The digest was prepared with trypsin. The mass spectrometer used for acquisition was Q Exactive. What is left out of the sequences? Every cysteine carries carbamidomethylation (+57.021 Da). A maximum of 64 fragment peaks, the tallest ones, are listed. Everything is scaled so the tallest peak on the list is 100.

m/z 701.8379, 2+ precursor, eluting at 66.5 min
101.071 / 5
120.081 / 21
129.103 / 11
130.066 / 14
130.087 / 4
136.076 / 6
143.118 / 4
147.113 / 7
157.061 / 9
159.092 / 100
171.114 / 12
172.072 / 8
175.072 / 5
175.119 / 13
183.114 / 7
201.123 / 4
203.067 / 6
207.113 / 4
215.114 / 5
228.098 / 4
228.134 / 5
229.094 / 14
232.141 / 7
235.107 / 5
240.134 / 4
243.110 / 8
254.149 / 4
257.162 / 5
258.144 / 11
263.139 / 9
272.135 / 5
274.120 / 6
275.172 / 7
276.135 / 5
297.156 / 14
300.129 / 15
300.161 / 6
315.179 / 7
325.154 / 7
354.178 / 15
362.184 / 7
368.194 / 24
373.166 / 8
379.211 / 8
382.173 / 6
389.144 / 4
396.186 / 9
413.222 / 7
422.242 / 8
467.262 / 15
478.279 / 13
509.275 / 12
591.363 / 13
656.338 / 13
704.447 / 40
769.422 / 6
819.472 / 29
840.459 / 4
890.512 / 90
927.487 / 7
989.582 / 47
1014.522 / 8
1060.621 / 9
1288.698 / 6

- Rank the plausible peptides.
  {"SDWSSAIFSFQK": "99%"}

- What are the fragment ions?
  * 101.071 = imm. Q
* 120.081 = imm. F
* 129.103 = y(1)-H2O+
* 130.087 = y(1)-NH3+
* 147.113 = y(1)+
* 159.092 = imm. W
* 175.072 = a(2)+
* 203.067 = b(2)+
* 257.162 = y(2)-H2O+
* 258.144 = y(2)-NH3+
* 275.172 = y(2)+
* 382.173 = internal FSF
* 389.144 = b(3)+
* 422.242 = y(3)+
* 509.275 = y(4)+
* 656.338 = y(5)+
* 769.422 = y(6)+
* 840.459 = y(7)+
* 927.487 = y(8)+
* 1014.522 = y(9)+
Probable second peptide in the scan: LGGNAVADIIVFGR [z=2] - b(2)+ 171.114, y(1)+ 175.119, b(3)+ 228.134, y(2)+ 232.141, y(3)+ 379.211, y(4)+ 478.279, y(5)+ 591.363, y(6)+ 704.447, y(7)+ 819.472, y(8)+ 890.512, y(13)+ 1288.698